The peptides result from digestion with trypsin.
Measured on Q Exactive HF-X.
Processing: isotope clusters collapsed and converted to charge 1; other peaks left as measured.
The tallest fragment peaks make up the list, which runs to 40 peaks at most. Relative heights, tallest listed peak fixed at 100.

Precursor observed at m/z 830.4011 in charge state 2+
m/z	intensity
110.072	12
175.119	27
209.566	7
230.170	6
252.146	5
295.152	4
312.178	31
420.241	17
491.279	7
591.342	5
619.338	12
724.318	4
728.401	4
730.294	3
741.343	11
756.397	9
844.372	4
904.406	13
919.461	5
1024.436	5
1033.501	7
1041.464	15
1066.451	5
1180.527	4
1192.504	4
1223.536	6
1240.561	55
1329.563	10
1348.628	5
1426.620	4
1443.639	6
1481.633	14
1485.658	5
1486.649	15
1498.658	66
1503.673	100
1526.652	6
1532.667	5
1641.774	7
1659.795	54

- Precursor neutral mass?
  The value is 1658.788 Da, the product of (m/z − 1.00728) and 2.

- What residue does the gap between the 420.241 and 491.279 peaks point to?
  Spacing 71.038 -> alanine (A), residue mass 71.037.

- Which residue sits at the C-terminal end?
  That is arginine (R).

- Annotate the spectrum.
  175.119 -> y1, 312.178 -> y2, 741.343 -> y6, 904.406 -> y7, 1041.464 -> y8, 1240.561 -> y10, 420.241 -> b1, 491.279 -> b2, 619.338 -> b3, 756.397 -> b4, 919.461 -> b5, 1033.501 -> b7, 1348.628 -> b9, 295.152 -> y2-NH3, 724.318 -> y6-NH3, 1024.436 -> y8-NH3, 1223.536 -> y10-NH3, 591.342 -> a3, 728.401 -> a4, 1659.795 -> precursor, 110.072 -> immonium H

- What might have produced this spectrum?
  1. [TMTpro]-DAQHYGGWEHR 99%